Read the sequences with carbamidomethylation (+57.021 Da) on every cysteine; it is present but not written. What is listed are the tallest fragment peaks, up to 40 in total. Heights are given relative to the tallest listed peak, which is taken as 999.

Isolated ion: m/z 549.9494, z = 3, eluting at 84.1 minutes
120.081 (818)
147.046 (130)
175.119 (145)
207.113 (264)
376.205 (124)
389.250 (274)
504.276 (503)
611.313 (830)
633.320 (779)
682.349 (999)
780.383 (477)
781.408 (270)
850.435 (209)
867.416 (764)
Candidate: LERPDAVSFEDTLR, near certain
Modifications: none; Theoretical neutral mass: 1646.8264 Da; Cleavages seen: 8 of 13; Protein match: NADP-dependent oxidoreductase domain-containing protein (CHLRE_10g461900v5, A0A2K3DBZ5); Residues: 194-207; Taxon: Chlamydomonas reinhardtii; Measured neutral mass: 1646.826 Da
Annotated peaks: b6 682.349, b5 611.313, imm F 120.081, y5 633.320, y7 867.416, y4 504.276, y6 780.383, y3 389.250, b8-H2O 850.435, y1 175.119

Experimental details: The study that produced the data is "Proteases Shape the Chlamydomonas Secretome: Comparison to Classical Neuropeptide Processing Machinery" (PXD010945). Sample organism: Chlamydomonas reinhardtii. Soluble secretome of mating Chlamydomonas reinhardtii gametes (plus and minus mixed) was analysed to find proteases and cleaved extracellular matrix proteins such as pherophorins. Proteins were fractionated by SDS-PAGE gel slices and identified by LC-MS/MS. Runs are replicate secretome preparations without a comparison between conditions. Experimental condition: material: soluble secretome of mating gametes; extract: SDS-PAGE gel slice, tryptic digest. Proteolysis: trypsin. Spectrometer: Orbitrap Fusion.